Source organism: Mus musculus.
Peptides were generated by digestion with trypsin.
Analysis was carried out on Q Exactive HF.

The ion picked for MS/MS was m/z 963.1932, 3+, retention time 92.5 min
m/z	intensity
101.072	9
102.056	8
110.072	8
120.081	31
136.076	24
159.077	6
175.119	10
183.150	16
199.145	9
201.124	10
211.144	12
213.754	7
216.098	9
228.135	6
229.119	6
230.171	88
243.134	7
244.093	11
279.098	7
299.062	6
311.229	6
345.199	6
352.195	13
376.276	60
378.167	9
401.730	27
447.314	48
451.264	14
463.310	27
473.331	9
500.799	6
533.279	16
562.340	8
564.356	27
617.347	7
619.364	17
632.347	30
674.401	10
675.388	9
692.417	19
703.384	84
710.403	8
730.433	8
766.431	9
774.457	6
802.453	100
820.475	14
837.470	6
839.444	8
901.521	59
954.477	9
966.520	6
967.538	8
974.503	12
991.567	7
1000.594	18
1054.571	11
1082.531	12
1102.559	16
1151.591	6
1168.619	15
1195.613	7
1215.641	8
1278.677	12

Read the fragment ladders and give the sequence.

Taking the precursor at m/z 963.1932 with its charge of 3+, we get a neutral mass of 2886.558 Da.

Here is the y series, read from the C-terminus and starting from water plus a proton (19.018):
y1 376.276: +357.258 = K(+229.16)
y2 463.310: +87.034 = S
y3 564.356: +101.046 = T
y4 692.417: +128.061 = Q
y5 820.475: +128.058 = Q
y6 967.538: +147.063 = F
y7 1054.571: +87.033 = S
y8 1168.619: +114.048 = N
MH+ exceeds the last y ion by 1718.95, corresponding to a stretch that the mass alone does not identify

b series, N-terminal residue first, counted from a proton (1.007):
b1 345.199: +344.192 = D with the terminal +229.16
b3 533.279: +188.080 = a gap that could be G + M, or S + T
b4 632.347: +99.068 = V
b5 703.384: +71.037 = A
b6 802.453: +99.069 = V
b7 901.521: +99.068 = V
b8 1000.594: +99.073 = V
b10 1278.677: +278.083 = a gap that could be D + Y, or M + M(+15.99)

Given the precursor mass, the b ion at 1278.677 and the y ion at 1168.619 break bonds that are 441.28 apart: a stretch that the mass alone does not identify

So far the sequence reads (tmt)-D{188.080}VAVVV{278.083}{441.28}NSFQQTSK(tmt), with masses in place of the unread parts.

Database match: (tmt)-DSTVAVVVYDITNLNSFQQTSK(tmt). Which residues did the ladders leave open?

188.080: ST, 188.080 by calculation
278.083: YD, 278.090 by calculation
441.28: ITNL, 441.259 by calculation
Peptide mass: 2886.538 Da (calculated).

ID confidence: 99%
Fragment annotation: 376.276 -> y1; 463.310 -> y2; 564.356 -> y3; 692.417 -> y4; 820.475 -> y5; 967.538 -> y6; 1054.571 -> y7; 1168.619 -> y8; 345.199 -> b1; 533.279 -> b3; 632.347 -> b4; 703.384 -> b5; 802.453 -> b6; 901.521 -> b7; 1000.594 -> b8; 1278.677 -> b10; 674.401 -> y4-H2O; 675.388 -> y4-NH3; 1151.591 -> y8-NH3; 774.457 -> a6; 199.145 -> internal VV; 201.124 -> internal TV; 216.098 -> internal TN; 228.135 -> internal NL; 229.119 -> internal DI; 279.098 -> internal YD; 378.167 -> internal VYD; 101.072 -> imm(Q); 120.081 -> imm(F); 136.076 -> imm(Y); 230.171 -> tag ion